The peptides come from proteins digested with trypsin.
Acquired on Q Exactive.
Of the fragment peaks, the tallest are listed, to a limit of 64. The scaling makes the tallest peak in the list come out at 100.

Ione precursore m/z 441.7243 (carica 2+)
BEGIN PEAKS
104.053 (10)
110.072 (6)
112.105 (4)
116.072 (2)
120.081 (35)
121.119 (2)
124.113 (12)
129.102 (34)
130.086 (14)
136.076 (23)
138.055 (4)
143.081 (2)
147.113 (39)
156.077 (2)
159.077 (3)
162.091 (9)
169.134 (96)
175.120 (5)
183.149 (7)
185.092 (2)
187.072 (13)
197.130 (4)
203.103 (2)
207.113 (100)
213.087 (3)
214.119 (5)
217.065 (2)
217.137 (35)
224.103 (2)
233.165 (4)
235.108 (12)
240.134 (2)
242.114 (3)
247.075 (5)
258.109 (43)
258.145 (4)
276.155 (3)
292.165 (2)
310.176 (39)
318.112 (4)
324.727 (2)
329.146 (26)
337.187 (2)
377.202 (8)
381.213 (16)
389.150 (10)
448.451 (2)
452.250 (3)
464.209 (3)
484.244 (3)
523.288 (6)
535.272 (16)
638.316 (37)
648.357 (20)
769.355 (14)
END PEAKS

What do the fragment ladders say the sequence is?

With m/z 441.7243 and charge 2+, the precursor has a neutral mass of 881.434 Da.

y series, read from the C-terminus, beginning at water plus a proton (19.018):
y1 147.113: +128.095 = K
y2 310.176: +163.063 = Y
y3 381.213: +71.037 = A
y4 452.250: +71.037 = A
y5 523.288: +71.038 = A
y6 638.316: +115.028 = D
y7 769.355: +131.039 = M
Delta (MH+ - last y): 113.09 = L/I

Answer: the peptide is LMDAAAYK, with calculated mass 881.432 Da. The steps do not tell L from I, so the letters chosen there are not shown by the ladders.

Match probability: 0.99
Peaks accounted for: {"147.113": "y1", "310.176": "y2", "381.213": "y3", "452.250": "y4", "523.288": "y5", "638.316": "y6", "769.355": "y7", "129.102": "y1-H2O", "130.086": "y1-NH3", "292.165": "y2-H2O", "217.137": "a2", "214.119": "internal AAA", "258.109": "internal DAA", "318.112": "internal MDA", "329.146": "internal DAAA", "389.150": "internal MDAA", "104.053": "immonium M", "136.076": "immonium Y"}